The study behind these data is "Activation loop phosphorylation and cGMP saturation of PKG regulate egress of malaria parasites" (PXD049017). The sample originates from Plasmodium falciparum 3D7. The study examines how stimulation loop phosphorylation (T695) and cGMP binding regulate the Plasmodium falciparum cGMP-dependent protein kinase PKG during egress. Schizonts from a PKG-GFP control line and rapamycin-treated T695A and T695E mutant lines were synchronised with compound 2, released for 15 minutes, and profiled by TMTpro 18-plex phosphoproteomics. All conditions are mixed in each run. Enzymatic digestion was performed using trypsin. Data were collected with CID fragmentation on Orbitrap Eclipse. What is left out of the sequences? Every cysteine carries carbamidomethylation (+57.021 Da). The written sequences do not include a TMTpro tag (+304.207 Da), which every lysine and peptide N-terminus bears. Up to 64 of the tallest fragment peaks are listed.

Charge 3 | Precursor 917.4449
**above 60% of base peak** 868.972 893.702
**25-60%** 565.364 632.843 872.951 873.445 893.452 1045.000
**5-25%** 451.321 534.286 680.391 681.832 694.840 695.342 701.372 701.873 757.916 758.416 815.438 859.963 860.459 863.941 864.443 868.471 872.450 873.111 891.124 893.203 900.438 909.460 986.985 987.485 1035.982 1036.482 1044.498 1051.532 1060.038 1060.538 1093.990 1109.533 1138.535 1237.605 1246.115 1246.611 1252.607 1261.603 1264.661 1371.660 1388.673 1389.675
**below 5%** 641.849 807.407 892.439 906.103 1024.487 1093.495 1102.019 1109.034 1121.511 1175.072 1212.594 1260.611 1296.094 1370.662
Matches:
#1 NDNKS[Phospho]DHINDNDDNK - 0.99
Mods: phosphorylation on S5
Theoretical neutral mass: 2749.3126 Da
Error: +0.1 ppm
Protein: Uncharacterized protein (PF3D7_0319900, O97279)
Measured neutral mass: 2749.313 Da
Assignments: b10-H3PO4²⁺ 13C2 873.445 | b6-H3PO4²⁺ 632.843 | b10-H3PO4²⁺ 13C 872.951 | y2 565.364 | b2 534.286 | y13-H3PO4²⁺ 13C 1060.538 | y9 13C 1389.675 | y3 680.391 | b10-H3PO4²⁺ 872.450 | y9 1388.673 | b12²⁺ 13C 1036.482 | y7 1138.535 | y5 909.460 | b13²⁺ 13C 1093.990 | b7-H3PO4²⁺ 13C 701.873 | y1 451.321 | b8-H3PO4²⁺ 13C 758.416 | b6²⁺ 681.832 | y13-H3PO4²⁺ 1060.038 | b13-H3PO4²⁺ 1044.498 | b12²⁺ 1035.982 | b8-H3PO4²⁺ 757.916 | y9²⁺ 13C 695.342 | y9-NH3 1371.660 | b7-H3PO4²⁺ 701.372 | y9²⁺ 694.840 | b12-H3PO4²⁺ 986.985 | y5-NH3 892.439 | y13²⁺ 1109.034 | y9-H2O 1370.662 | y6 1024.487 | b13²⁺ 1093.495 | y7-NH3 1121.511